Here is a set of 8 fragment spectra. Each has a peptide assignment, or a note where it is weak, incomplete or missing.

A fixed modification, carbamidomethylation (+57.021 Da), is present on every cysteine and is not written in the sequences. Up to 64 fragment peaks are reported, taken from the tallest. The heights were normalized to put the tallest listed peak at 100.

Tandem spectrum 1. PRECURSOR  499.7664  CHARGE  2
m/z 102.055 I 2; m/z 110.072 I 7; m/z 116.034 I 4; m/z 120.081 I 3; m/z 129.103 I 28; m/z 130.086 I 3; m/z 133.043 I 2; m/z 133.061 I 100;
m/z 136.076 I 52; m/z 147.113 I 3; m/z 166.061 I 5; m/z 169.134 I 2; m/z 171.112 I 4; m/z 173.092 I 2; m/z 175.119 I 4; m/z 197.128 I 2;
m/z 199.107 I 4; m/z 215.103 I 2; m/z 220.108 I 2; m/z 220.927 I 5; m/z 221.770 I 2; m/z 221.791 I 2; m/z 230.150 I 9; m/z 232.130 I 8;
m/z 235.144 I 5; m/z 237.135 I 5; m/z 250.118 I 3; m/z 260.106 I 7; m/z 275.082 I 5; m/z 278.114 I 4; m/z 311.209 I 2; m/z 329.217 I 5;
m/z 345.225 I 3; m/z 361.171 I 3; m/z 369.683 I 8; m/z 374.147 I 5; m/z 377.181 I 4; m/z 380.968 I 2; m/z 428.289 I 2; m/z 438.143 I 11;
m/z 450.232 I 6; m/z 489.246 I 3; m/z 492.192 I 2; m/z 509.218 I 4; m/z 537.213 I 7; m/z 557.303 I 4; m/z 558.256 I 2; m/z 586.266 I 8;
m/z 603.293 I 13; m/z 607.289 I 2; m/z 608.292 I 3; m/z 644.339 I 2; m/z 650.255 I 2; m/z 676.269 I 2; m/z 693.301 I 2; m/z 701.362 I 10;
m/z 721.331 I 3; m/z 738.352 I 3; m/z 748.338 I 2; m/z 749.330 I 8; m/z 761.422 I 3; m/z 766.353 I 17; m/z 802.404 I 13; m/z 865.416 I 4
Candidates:
1) VPTGSPDAVR (90%)
Mass error: -1.0 ppm
Matched intensity: 10%
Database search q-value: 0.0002
Observed mass: 997.518 Da
Stretches of unproven order: P6-D7, A8-V9
Peak assignments:
- 802.404: y8
- 701.362: y7
- 450.232: y9^2
- 557.303: y5
- 175.119: y1
- 345.225: y3
- 197.128: b2
- 169.134: a2
- 644.339: y6

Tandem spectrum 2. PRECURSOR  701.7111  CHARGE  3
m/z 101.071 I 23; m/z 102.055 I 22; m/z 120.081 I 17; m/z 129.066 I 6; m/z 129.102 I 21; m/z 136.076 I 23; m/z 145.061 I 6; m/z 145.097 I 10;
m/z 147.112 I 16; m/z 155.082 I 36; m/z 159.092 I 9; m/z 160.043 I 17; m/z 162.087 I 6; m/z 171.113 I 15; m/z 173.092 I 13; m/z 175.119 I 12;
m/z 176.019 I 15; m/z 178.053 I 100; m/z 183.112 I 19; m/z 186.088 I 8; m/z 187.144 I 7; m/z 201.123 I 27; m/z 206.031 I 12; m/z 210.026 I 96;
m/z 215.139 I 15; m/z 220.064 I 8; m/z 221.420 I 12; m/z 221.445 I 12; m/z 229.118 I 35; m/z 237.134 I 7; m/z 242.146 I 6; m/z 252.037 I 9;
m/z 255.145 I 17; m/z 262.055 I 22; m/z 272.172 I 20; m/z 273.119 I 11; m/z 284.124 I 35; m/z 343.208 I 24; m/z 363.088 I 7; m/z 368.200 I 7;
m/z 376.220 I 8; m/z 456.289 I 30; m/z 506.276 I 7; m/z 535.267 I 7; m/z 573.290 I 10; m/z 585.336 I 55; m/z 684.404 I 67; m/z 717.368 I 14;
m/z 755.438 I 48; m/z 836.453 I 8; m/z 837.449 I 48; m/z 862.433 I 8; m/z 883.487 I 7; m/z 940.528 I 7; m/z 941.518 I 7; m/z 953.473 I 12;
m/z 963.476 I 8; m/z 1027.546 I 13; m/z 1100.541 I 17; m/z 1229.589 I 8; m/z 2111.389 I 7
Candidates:
1) LDPATHQVTLSGQAVELAPR (99%)
Mass error: -0.3 ppm
Matched intensity: 41%
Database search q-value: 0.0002
Observed mass: 2102.111 Da
Stretches of unproven order: L1-D2, P3-V8
Peak assignments:
- 684.404: y6
- 585.336: y5
- 755.438: y7
- 284.124: internal DPA
- 229.118: b2
- 456.289: y4
- 201.123: a2
- 343.208: y3
- 101.071: Imm-Q
- 102.055: Imm-E
- 272.172: y2
- 255.145: y2-NH3
- 1027.546: y10
- 175.119: y1
- 273.119: internal SGQ
- 573.290: b11-H2O^2
- 862.433: b8
- 963.476: b9
- 883.487: y8
- 940.528: y9

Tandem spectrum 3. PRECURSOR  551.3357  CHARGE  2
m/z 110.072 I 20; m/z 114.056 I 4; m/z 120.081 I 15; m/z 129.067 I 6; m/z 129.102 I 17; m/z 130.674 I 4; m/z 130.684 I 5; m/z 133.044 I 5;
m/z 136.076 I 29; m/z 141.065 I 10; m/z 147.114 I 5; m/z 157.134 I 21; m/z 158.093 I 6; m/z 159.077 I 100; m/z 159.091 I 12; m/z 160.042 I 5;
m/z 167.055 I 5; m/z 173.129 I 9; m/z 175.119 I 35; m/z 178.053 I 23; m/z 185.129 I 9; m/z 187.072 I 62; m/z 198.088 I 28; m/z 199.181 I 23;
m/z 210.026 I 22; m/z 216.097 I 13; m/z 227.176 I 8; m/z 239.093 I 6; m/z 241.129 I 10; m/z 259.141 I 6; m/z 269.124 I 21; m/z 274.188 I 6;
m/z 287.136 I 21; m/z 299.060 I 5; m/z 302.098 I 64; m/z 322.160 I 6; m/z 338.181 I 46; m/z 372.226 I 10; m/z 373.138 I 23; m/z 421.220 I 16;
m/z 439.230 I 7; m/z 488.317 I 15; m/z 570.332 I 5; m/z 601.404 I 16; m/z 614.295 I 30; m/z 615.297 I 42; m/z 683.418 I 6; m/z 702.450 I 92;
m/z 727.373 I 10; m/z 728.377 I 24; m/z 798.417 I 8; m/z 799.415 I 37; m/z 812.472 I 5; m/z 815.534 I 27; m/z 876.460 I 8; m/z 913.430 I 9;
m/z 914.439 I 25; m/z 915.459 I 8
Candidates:
1) AGSAITLTIVR (99%)
Mass error: +1.4 ppm
Matched intensity: 26%
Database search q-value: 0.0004
Observed mass: 1100.657 Da
Stretches of unproven order: A1-G2, T8-I9
Peak assignments:
- 702.450: y6
- 175.119: y1
- 198.088: b3-H2O
- 815.534: y7
- 287.136: b4
- 269.124: b4-H2O
- 601.404: y5
- 488.317: y4
- 216.097: b3
- 259.141: a4
- 158.093: y1-NH3
- 274.188: y2
- 129.067: b2

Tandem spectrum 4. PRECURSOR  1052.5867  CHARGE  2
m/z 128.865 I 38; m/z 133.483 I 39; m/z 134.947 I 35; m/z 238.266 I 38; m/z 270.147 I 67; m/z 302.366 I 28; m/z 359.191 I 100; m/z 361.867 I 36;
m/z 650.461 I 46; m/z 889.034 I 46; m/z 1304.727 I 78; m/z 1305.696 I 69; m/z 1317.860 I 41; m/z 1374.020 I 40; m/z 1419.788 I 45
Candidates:
1) TSVAQSLIGLFLNDQELKK (60%)
Observed mass: 2103.159 Da
Peak assignments:
- 359.191: b4
- 1304.727: y11
- 270.147: b3-H2O

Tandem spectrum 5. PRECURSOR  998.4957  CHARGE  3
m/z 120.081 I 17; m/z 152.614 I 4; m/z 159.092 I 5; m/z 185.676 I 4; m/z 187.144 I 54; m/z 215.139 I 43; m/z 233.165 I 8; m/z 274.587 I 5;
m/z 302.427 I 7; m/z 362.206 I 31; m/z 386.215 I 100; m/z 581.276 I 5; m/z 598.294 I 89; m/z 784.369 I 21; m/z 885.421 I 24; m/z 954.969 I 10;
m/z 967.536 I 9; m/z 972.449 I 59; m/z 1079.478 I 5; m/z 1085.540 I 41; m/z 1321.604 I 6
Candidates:
1) TLFINIQHPGEGSTADNLLSTWPDGPGR (90%)
Mass error: -0.9 ppm
Matched intensity: 93%
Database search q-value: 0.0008
Observed mass: 2992.465 Da
Stretches of unproven order: T1-L2, I4-H8, P9-L18, P23-D24, G25-R28
Peak assignments:
- 386.215: y4
- 598.294: y6
- 972.449: y9
- 187.144: a2
- 215.139: b2
- 1085.540: y10
- 362.206: b3
- 885.421: y8
- 784.369: y7
- 120.081: Imm-F
- 954.969: b18^2
- 967.536: b8
- 581.276: y6-NH3
- 159.092: Imm-W

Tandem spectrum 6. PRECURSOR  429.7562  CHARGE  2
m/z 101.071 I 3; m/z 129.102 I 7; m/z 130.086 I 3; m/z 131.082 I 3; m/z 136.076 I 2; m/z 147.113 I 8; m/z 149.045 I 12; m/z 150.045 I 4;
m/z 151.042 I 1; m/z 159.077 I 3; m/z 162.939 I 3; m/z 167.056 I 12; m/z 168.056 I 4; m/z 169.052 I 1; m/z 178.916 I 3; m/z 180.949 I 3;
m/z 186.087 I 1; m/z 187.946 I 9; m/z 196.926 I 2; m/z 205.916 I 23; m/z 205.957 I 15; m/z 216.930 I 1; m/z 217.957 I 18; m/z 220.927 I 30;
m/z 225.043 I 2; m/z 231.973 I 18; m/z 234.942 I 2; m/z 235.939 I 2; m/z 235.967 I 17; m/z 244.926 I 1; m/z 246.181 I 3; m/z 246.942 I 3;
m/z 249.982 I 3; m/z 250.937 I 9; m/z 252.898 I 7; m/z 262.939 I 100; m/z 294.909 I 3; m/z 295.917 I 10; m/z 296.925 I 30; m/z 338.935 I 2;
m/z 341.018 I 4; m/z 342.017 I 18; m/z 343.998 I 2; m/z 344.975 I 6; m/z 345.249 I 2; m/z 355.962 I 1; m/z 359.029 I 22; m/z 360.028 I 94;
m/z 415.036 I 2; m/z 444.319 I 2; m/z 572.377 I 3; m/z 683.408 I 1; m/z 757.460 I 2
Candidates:
1) TGQQVVVK (90%)
Mass error: +0.9 ppm
Matched intensity: 7%
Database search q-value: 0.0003
Observed mass: 857.498 Da
Stretches of unproven order: none
Peak assignments:
- 147.113: y1
- 129.102: y1-H2O
- 246.181: y2
- 130.086: y1-NH3
- 159.077: b2
- 131.082: a2
- 572.377: y5
- 101.071: Imm-Q
- 757.460: y7
- 444.319: y4
- 345.249: y3
- 683.408: y6-NH3

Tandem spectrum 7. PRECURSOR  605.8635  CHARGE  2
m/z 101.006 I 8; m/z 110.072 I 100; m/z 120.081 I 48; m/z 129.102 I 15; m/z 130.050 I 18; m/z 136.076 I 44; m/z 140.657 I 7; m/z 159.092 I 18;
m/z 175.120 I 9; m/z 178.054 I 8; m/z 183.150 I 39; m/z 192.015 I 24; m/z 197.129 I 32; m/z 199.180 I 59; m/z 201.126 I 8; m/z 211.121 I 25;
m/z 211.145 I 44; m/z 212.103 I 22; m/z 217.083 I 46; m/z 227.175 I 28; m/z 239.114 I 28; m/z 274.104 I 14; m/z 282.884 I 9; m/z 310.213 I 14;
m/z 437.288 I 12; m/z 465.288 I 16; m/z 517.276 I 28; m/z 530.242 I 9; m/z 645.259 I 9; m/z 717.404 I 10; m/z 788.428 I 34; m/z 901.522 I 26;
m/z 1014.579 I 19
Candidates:
1) VPLIAISPWSK (99%)
Mass error: +0.2 ppm
Matched intensity: 23%
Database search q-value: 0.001
Observed mass: 1209.712 Da
Stretches of unproven order: V1-P2, I6-S7, P8-K11
Peak assignments:
- 788.428: y7
- 197.129: b2
- 517.276: y4
- 901.522: y8
- 1014.579: y9
- 159.092: Imm-W
- 129.102: y1-H2O
- 310.213: b3
- 717.404: y6

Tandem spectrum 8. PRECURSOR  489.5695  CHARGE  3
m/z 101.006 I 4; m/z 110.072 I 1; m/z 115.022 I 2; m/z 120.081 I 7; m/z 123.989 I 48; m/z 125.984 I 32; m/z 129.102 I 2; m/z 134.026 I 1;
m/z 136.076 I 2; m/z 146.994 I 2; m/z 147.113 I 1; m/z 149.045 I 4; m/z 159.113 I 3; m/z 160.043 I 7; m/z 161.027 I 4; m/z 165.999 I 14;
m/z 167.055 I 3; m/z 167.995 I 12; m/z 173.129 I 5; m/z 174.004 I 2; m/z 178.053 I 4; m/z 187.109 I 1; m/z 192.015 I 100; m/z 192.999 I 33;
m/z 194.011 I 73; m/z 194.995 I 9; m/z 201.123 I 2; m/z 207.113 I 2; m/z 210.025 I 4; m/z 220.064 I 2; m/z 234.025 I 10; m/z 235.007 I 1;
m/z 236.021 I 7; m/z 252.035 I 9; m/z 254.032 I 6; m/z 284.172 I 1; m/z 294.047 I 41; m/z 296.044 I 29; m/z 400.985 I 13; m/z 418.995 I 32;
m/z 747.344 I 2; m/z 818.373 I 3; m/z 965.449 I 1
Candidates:
1) VSLDSFADYNAHK (90%)
Mass error: +2.0 ppm
Matched intensity: 4%
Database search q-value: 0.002
Observed mass: 1465.687 Da
Stretches of unproven order: V1-S2, L3-S5, F6-A7, D8-A11
Peak assignments:
- 120.081: Imm-F
- 159.113: a2
- 136.076: Imm-Y
- 129.102: y1-H2O
- 747.344: y6
- 110.072: Imm-H
- 284.172: y2
- 147.113: y1
- 965.449: y8
- 187.109: b2

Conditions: Peptides were produced with trypsin as the protease. The mass spectrometer used for acquisition was Orbitrap Fusion. The peak lists were processed by MaxQuant, which moves fragments of known charge to their 1+ m/z.